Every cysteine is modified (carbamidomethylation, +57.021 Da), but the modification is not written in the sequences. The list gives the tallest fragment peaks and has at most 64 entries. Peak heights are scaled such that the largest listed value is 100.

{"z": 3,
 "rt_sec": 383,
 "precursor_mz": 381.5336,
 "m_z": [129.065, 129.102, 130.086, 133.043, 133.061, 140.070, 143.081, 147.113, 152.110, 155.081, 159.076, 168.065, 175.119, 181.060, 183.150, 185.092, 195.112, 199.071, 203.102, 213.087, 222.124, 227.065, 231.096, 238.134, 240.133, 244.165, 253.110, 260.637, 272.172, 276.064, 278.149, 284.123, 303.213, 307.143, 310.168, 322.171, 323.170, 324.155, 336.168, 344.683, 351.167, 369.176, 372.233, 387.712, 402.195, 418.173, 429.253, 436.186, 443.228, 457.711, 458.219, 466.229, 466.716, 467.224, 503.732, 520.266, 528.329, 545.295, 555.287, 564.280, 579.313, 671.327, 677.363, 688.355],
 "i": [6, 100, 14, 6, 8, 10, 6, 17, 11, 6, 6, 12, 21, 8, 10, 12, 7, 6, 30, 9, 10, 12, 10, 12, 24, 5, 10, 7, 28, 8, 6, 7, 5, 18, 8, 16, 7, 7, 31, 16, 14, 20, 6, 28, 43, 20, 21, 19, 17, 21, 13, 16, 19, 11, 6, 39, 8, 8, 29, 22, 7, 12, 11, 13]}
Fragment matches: 147.113 (y1 +K); 307.143 (y2 +C); 436.186 (y3 +E); 564.280 (y4 +K); 677.363 (y5 +L); 387.712 (y6(2+) +P); 240.133 (b2 +[Gln->pyro-Glu]-QK); 369.176 (b3 +E); 185.092 (b3(2+)); 466.229 (b4 +P); 579.313 (b5 +L); 129.102 (y1-H2O); 130.086 (y1-NH3); 418.173 (y3-H2O); 443.228 (y7-H2O(2+)); 222.124 (b2-H2O); 351.167 (b3-H2O); 133.043 (Imm-C(cam))
Rank 1: [Gln->pyro-Glu]-QKEPLKECK (almost certain, 99%)
PTMs: cyclisation to pyroglutamate on the N-terminus
Molecular formula: C49H83N13O16S
Precursor error: -1.0 ppm
Matched intensity: 38%
Bonds covered: 7 of 8
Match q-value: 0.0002
Neutral mass: 1141.579 Da
Residues the ladder does not order: Q1-K2

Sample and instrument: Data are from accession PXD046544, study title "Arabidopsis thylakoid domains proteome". The sample was taken from Arabidopsis thaliana. Conditions of this sample: strain: Col-0; genotype: wild type; material: thylakoid stroma lamellae fraction. Digestion enzyme: trypsin. Spectra were recorded on Q Exactive using HCD fragmentation.